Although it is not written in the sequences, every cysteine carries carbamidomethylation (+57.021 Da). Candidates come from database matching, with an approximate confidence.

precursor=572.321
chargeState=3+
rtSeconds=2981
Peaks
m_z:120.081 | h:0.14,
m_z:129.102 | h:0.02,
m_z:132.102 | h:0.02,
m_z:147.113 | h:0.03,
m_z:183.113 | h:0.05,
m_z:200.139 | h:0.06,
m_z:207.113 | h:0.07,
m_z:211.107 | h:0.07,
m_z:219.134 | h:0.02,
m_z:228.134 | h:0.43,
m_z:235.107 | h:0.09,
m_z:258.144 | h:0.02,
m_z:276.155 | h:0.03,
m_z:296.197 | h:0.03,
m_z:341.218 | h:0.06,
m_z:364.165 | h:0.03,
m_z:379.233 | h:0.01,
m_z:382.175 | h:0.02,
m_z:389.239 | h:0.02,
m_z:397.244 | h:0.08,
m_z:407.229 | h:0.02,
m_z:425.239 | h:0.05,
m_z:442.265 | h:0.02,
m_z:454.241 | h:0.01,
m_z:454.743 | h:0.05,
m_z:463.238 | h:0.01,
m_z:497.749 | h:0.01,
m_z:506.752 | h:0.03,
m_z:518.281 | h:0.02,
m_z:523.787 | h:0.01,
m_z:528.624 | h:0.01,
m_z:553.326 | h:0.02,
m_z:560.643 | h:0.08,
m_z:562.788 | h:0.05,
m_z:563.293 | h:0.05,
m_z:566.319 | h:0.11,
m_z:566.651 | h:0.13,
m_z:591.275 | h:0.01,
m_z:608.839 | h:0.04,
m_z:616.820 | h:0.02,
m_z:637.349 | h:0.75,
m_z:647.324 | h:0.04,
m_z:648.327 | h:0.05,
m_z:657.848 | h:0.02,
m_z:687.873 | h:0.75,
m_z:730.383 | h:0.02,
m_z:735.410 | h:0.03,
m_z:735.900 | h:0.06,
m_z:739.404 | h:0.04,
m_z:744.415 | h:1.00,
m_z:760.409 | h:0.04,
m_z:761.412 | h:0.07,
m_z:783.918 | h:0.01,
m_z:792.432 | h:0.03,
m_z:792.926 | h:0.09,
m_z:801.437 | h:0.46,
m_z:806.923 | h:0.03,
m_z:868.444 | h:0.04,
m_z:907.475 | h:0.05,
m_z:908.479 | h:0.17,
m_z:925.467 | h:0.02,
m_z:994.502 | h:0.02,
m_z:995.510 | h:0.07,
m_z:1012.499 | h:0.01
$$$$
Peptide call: LNLTGAVRVLCEIEK
Estimated probability: 99%
Modifications: only the fixed ones; Backbone bonds with an ion: 10 of 14; Neutral mass: 1713.941 Da; Residues the ladder does not order: A6-V7, R8-C11
Marked peaks:
mz,ion
129.102,y1-H2O
147.113,y1
200.139,a2
211.107,b2-NH3
228.134,b2
258.144,y2-H2O
276.155,y2
341.218,b3
389.239,y3
425.239,b4-NH3
442.265,b4
518.281,y4
523.787,y8^2
566.319,precursor-H2O^3
566.651,precursor-NH3^3
608.839,y10^2
637.349,y11^2
687.873,y12^2
735.410,y13-H2O^2
735.900,y13-NH3^2
744.415,y13^2
792.432,y14-H2O^2
792.926,y14-NH3^2
801.437,y14^2

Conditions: Sample details: run type: standard. The technique used to fragment the peptides was HCD. Sample: chemically synthesised peptides.